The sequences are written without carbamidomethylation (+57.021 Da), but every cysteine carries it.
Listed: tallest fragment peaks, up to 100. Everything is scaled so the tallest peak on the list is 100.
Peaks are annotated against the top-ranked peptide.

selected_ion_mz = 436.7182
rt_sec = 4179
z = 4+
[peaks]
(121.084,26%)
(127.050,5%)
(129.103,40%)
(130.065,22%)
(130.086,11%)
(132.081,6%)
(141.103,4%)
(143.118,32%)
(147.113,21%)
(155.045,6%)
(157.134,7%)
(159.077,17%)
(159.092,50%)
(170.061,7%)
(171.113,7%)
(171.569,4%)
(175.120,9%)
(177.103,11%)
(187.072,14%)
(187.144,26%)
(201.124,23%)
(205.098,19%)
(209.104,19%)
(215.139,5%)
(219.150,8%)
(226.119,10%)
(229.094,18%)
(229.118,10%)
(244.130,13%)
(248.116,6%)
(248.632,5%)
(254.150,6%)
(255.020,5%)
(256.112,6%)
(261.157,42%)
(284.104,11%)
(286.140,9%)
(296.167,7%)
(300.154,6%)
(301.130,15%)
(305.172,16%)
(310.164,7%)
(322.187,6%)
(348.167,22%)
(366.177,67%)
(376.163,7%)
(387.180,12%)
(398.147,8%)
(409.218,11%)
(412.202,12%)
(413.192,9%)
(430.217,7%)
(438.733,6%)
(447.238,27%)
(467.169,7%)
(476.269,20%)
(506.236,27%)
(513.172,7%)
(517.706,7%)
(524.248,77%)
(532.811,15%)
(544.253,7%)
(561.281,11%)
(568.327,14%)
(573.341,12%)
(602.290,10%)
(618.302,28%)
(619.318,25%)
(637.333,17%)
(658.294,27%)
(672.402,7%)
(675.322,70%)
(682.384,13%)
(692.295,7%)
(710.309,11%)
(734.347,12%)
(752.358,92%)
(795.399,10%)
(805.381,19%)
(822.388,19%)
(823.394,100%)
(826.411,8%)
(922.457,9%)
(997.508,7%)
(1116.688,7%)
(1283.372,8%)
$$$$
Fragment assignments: y1 at 147.113; y2 at 261.157; y3 at 447.238; y4 at 561.281; y5 at 618.302; y6 at 675.322; y7 at 822.388; b2 at 229.118; b3 at 366.177; b5 at 524.248; b6 at 637.333; b7 at 752.358; b8 at 823.394; b8 2+ at 412.202; b9 at 922.457; y1-H2O at 129.103; y1-NH3 at 130.086; y2-NH3 at 244.130; y4-NH3 at 544.253; y6-NH3 at 658.294; y11-NH3 2+ at 602.290; b3-H2O at 348.167; b5-H2O at 506.236; b6-H2O at 619.318; b6-H2O 2+ at 310.164; b7-H2O at 734.347; b8-H2O at 805.381; a2 at 201.124; a8 at 795.399; int. AV-CO at 143.118; int. AS at 159.077; int. AV at 171.113; int. FG-CO at 177.103; int. DA at 187.072; int. FG at 205.098; int. HA at 209.104; int. GGN at 229.094; int. DAV at 286.140; int. LDA at 300.154; int. NW at 301.130; int. LHA at 322.187; int. FGGN at 376.163; int. LHAS at 409.218; imm(W) at 159.092
Peptide call: DLHASLDAVFGGNWNK (99%)
Chemical formula: C78H114N22O24
Calculated monoisotopic mass: 1742.8376 Da
Matched intensity: 73%
Bonds covered: 13 of 15
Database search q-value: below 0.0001
Measured neutral mass: 1742.844 Da
Residues whose order the peaks leave open: D1-L2, A4-S5

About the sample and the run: Enzyme: trypsin. Ions fragmented via HCD.